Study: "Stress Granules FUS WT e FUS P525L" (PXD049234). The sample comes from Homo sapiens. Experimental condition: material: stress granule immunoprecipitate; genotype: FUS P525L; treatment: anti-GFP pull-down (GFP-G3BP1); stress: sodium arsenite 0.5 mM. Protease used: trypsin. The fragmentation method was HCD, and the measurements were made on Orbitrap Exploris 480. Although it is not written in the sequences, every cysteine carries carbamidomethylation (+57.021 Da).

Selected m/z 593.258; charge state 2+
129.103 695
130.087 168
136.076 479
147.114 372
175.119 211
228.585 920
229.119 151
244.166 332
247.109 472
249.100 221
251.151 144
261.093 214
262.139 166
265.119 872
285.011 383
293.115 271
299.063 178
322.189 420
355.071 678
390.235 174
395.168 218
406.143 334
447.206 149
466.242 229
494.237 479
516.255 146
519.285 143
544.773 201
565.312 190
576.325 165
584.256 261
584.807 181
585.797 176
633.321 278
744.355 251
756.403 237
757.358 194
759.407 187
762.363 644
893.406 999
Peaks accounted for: 147.114 y1 +K; 262.139 y2 +D; 390.235 y3 +K; 519.285 y4 +E; 633.321 y5 +N; 762.363 y6 +E; 893.406 y7 +M; 447.206 y7^2; 293.115 b2 +EY; 129.103 y1-18; 130.087 y1-17; 744.355 y6-18; 406.143 b3-18; 265.119 a2; 584.256 precursor-18^2; 261.093 int(ME); 136.076 imm. Y
ID: EYMENEKDK
Chance of being right: 99%
Modified residues: none
Intensity explained: 49%
Bonds covered: 7 of 8
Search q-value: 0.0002
Organism: Homo sapiens
Observed mass: 1184.501 Da
Stretches of unproven order: E1-Y2